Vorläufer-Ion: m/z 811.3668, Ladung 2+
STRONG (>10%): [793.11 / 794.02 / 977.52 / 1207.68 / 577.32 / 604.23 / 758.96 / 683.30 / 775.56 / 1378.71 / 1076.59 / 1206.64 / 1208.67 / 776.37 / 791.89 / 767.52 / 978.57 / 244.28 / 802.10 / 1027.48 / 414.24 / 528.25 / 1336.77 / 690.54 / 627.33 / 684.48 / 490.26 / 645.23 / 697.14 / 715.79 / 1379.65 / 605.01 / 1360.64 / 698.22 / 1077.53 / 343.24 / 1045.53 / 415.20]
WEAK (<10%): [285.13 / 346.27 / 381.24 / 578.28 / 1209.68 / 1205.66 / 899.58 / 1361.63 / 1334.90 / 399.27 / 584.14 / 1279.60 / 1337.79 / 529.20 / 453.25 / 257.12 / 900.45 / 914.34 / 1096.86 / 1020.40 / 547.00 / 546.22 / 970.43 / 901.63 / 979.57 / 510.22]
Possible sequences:
  EASEEVD(cam)DLSM(ox)VPK - 35%
  EASEEVDD(cam)LSM(ox)VPK - 35%
The doubt is over which residue is modified.
Measured neutral mass: 1620.719 Da
Fragment matches, taking the likeliest candidate: y(8) (977.52), y(5) (577.32), b(12) (1378.71), y(9) (1076.59), y(8) 13C (978.57), y(2) (244.28), b(9)-H2O (1027.48), b(5)-H2O (528.25), y(6) (690.54), b(6)-H2O (627.33), y(4) (490.26), b(6) (645.23), b(12) 13C (1379.65), b(12)-H2O (1360.64), y(9) 13C (1077.53), y(3) (343.24), b(9) (1045.53), y(5) 13C (578.28), y(10) (1205.66), b(4)-H2O (399.27), b(11) (1279.60), b(5)-H2O 13C (529.20), b(8)-H2O (914.34), b(5) (546.22)

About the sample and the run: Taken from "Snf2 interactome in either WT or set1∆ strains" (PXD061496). In terms of species, the sample is from Saccharomyces cerevisiae. Experimental condition: material: Snf2-GFP affinity purification; extract: GFP nanobody pull-down, in-gel trypsin digest. Protein digestion was performed with trypsin. MS instrument: Orbitrap Fusion. Expect fragment mass errors of up to 0.5 m/z.